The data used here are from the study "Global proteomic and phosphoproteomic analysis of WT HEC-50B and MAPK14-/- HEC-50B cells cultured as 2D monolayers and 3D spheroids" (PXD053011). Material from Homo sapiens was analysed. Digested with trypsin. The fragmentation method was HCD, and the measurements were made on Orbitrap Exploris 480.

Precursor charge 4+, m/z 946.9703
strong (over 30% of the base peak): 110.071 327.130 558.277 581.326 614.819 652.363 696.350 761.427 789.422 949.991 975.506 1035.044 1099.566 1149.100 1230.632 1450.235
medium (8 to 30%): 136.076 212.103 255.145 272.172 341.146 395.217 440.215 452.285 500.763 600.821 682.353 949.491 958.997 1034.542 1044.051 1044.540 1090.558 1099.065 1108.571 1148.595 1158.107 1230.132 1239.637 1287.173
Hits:
#1 [+304.2071]-FEAHPNDLYVEGLPENIPFRS[+79.9663]PSWYGIPR (98%)
Mass error: +2.9 ppm
Bonds covered: 10 of 28
Taxon: Homo sapiens
Order taken from the database: P5-N6, V10-S21, P22-I27, P28-R29
Assignments:
imm(H) 110.07
imm(Y) 136.08
int PN 212.10
y2-NH3 255.15
y2 272.17
int PND 327.13
int PEN 341.15
b4(2+) 395.22
int PNDL 440.22
b1 452.29
b6(2+) 500.76
b7(2+) 558.28
b2 581.33
y10-H3PO4(2+) 600.82
b8(2+) 614.82
b3 652.36
b9(2+) 696.35
a4 761.43
b4 789.42
y16-H3PO4(2+) 949.49
y16-H3PO4(2+) iso1 949.99
y8 975.51
y18-H3PO4(2+) 1034.54
y18-H3PO4(2+) iso1 1035.04
y19-H3PO4(2+) 1099.07
y19-H3PO4(2+) iso1 1099.57
y20-H3PO4(2+) 1148.60
y20-H3PO4(2+) iso1 1149.10
y21-H3PO4(2+) 1230.13
y21-H3PO4(2+) iso1 1230.63